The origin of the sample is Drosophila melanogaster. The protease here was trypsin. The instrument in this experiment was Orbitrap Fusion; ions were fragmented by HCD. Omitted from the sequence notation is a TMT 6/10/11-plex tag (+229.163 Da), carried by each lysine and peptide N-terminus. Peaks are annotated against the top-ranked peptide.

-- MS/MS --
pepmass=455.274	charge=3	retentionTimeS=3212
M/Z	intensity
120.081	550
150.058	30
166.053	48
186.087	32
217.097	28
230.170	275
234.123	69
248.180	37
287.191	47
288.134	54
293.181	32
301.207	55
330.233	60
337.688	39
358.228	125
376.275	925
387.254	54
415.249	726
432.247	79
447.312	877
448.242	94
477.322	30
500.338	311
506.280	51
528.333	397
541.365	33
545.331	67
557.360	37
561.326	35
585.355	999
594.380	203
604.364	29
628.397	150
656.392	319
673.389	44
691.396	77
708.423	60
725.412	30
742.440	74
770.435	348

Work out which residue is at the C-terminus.
It is lysine (K).

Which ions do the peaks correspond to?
[(376.275, "y1 +K"), (447.312, "y2 +A"), (594.380, "y3 +F"), (708.423, "y4 +N"), (287.191, "b1 +G"), (358.228, "b2 +A"), (415.249, "b3 +G"), (528.333, "b4 +I"), (585.355, "b5 +G"), (656.392, "b6 +A"), (770.435, "b7 +N"), (691.396, "y4-NH3"), (330.233, "a2"), (387.254, "a3"), (500.338, "a4"), (557.360, "a5"), (628.397, "a6"), (742.440, "a7"), (186.087, "internal-AN"), (120.081, "imm(F)"), (230.170, "intact tag")]

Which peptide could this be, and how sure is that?
GAGIGANFAK
Estimated probability: 99%

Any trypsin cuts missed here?
Zero.